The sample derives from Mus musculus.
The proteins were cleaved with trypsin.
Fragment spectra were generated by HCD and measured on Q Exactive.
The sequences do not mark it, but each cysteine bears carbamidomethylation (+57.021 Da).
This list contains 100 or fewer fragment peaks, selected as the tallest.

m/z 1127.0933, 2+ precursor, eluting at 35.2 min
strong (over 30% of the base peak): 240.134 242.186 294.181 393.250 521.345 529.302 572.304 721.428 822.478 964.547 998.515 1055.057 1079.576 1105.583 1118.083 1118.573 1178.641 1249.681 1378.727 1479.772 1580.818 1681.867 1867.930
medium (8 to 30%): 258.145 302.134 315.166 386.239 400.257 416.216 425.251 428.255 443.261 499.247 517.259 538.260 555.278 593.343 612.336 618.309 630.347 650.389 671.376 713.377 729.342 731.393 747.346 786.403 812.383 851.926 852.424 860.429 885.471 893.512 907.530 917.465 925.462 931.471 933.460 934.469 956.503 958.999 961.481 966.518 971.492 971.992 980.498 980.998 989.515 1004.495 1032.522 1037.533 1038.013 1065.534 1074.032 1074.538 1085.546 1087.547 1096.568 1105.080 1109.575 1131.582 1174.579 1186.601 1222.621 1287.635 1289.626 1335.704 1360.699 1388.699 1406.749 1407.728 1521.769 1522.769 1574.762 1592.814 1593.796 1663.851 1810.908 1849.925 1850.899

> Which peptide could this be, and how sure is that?
- [+43.0058]-TLKGETTTEAVDAATAEKVFK (prob. 90%)

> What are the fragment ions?
1867.930: y18
1118.573: precursor-NH3++
964.547: y9
1249.681: y12
1079.576: y10
1681.867: y16
1479.772: y14
240.134: b2-H2O
998.515: y19++
1580.818: y15
572.304: b5
521.345: y4
1378.727: y13
822.478: y7
393.250: y3
1178.641: y11
1055.057: y20++
721.428: y6
242.186: int. LK
1118.083: precursor-H2O++
294.181: y2
650.389: y5
893.512: y8
980.998: b19++ iso1
1289.626: b12
443.261: b4
980.498: b19++
934.469: y18++
1663.851: y16-H2O
555.278: b5-NH3
1810.908: y17
425.251: b4-H2O
925.462: y18-H2O++
416.216: int. KGET
258.145: b2
1004.495: b9
971.992: b19-NH3++
315.166: int. KGE
1849.925: y18-H2O
302.134: int. TEA
1850.899: y18-NH3
386.239: b3
989.515: y19-H2O++
971.492: b19-H2O++

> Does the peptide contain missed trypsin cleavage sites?
After K3 and K18; 2 in total.

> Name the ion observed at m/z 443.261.
The ion observed at m/z 443.261 is b4. It represents the first 4 residues (TLKG), charge 1+.